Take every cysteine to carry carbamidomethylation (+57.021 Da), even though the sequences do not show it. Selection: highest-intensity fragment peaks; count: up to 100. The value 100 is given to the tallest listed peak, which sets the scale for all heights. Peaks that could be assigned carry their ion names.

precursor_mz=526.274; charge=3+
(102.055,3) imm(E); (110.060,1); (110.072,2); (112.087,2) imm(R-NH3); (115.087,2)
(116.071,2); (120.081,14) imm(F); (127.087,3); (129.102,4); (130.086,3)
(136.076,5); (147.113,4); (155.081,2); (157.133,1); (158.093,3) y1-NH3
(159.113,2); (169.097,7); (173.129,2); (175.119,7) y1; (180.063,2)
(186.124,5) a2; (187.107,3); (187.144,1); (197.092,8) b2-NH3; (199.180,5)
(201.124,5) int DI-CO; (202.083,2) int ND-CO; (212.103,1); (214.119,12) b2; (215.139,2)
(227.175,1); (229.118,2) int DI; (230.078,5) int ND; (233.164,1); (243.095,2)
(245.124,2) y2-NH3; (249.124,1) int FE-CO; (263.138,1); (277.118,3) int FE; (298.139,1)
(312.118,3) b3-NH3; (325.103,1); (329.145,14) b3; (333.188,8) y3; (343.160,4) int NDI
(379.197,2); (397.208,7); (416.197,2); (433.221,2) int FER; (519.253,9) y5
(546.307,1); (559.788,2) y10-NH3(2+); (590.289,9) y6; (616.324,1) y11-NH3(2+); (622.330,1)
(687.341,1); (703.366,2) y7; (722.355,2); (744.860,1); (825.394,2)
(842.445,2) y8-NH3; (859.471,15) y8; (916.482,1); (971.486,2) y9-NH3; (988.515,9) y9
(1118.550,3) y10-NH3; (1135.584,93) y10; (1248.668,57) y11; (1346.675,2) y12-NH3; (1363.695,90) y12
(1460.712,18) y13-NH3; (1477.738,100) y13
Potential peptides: {"VNDIFERIAGEASR": "99%"}
Mods: none
Theoretical neutral mass: 1575.8005 Da
Peptide ends: one end was not made by the enzyme

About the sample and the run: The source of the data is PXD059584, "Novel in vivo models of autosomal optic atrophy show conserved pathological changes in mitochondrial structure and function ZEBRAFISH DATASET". The sample derives from Danio rerio. Recorded for this sample: material: larval heads. Enzyme used for proteolysis: trypsin. Analysis was carried out on Q Exactive. Charge deconvolution was applied to those fragments whose charge was readable.